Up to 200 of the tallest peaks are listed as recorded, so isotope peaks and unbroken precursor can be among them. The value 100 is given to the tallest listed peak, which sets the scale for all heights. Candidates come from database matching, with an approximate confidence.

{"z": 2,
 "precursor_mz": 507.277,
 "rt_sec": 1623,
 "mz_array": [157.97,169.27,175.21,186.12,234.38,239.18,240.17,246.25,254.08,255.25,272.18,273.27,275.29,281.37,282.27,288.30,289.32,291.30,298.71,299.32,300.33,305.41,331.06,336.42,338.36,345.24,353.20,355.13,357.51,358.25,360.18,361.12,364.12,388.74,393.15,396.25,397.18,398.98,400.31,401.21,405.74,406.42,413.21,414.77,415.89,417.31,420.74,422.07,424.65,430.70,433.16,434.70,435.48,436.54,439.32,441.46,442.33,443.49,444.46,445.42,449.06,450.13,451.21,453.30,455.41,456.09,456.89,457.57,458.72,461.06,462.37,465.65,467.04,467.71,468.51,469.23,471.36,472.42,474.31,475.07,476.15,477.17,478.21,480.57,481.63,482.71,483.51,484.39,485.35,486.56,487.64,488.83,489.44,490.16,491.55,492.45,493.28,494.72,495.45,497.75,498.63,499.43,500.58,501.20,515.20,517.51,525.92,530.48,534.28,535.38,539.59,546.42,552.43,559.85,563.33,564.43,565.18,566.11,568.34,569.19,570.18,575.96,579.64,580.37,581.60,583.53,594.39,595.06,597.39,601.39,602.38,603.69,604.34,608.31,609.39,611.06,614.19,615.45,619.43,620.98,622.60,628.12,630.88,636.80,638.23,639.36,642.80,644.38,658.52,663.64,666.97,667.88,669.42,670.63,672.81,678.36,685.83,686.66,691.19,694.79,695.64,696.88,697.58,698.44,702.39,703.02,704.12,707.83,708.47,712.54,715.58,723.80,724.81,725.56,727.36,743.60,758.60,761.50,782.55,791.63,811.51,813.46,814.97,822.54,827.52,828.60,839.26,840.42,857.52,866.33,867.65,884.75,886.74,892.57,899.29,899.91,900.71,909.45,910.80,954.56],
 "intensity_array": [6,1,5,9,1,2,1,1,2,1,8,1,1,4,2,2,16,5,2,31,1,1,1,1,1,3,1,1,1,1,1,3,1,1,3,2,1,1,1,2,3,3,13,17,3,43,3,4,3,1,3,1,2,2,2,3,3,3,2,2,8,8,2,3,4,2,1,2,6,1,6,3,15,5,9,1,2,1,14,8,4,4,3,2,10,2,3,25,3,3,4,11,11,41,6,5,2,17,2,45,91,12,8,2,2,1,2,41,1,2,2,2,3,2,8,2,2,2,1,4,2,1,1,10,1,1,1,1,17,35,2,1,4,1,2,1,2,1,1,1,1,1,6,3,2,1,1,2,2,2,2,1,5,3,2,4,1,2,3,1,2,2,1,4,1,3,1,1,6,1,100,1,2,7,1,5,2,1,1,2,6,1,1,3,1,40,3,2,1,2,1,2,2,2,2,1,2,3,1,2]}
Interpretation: NALNAIQNR
Estimated confidence: 99%
Modified residues: none | Monoisotopic mass: 1012.5414 Da | Backbone bonds with an ion: 7 of 8 | Neutral mass: 1012.539 Da | Residues whose order the peaks leave open: N1-A2
Marked peaks:
mz,ion
175.21,y1 +R
289.32,y2 +N
417.31,y3 +Q
530.48,y4 +I
601.39,y5 +A
715.58,y6 +N
828.60,y7 +L
414.77,y7²⁺
186.12,b2 +NA
299.32,b3 +L
413.21,b4 +N
484.39,b5 +A
597.39,b6 +I
725.56,b7 +Q
281.37,b3-H2O
580.37,b6-NH3
708.47,b7-NH3
822.54,b8-NH3
498.63,precursor-H2O²⁺
485.35,b5 isotope
602.38,y5 isotope

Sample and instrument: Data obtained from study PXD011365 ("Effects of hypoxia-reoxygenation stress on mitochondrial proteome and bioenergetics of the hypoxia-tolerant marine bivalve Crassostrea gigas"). The sample material stems from Magallana gigas. Experimental condition: material: gill mitochondria. Protease: trypsin. Method used for fragmentation: CID. Low-resolution MS/MS; allow 0.5 m/z on fragment masses.